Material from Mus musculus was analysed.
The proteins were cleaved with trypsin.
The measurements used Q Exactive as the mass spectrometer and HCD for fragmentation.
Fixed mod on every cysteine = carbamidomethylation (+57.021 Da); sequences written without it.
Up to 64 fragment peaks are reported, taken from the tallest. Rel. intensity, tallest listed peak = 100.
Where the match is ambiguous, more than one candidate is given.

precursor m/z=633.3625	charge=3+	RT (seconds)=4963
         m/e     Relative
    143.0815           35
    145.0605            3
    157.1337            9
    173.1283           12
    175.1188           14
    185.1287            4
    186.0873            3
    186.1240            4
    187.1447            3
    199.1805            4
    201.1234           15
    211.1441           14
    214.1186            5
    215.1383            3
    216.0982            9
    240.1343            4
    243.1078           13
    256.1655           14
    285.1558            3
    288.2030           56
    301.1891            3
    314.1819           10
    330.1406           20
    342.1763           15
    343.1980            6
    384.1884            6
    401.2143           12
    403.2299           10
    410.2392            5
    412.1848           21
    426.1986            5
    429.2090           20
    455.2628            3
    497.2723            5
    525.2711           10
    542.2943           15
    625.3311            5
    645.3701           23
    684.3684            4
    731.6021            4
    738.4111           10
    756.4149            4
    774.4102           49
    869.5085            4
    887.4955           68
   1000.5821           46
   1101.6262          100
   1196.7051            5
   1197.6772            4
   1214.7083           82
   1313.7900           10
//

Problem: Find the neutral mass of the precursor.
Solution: By the relation M = (m/z − 1.00728) × 3, M is 1897.066 Da.

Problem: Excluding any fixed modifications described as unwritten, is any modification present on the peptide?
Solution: Yes, it is modified: a diglycine remnant of ubiquitin on K14.

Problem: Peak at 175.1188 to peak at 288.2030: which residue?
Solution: The step is 113.0842; leucine or isoleucine (L/I) has residue mass 113.0841 and matches it.

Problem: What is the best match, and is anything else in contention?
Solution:
1) AALSGANVLTLIEK(+114.04)DIR | 99%

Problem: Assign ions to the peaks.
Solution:
- b2, 143.0815
- int SG, 145.0605
- int AL-CO, 157.1337
- int LS-CO, 173.1283
- y1, 175.1188
- int AL, 185.1287
- int AN, 186.0873
- int NV-CO, 186.1240
- int LT-CO, 187.1447
- int LS, 201.1234
- int NV, 214.1186
- int LT, 215.1383
- int SGA, 216.0982
- int GAN, 243.1078
- b3, 256.1655
- int ANV, 285.1558
- y2, 288.2030
- y4-H2O(2+), 314.1819
- int SGAN, 330.1406
- int GANV, 342.1763
- b4, 343.1980
- y3, 403.2299
- y4, 645.3701
- b8, 684.3684
- y5, 774.4102
- y6, 887.4955
- y7, 1000.5821
- y8, 1101.6262
- y9-H2O, 1196.7051
- y9-NH3, 1197.6772
- y9, 1214.7083
- y10, 1313.7900

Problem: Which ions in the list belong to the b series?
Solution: b2, b3, b4 and b8.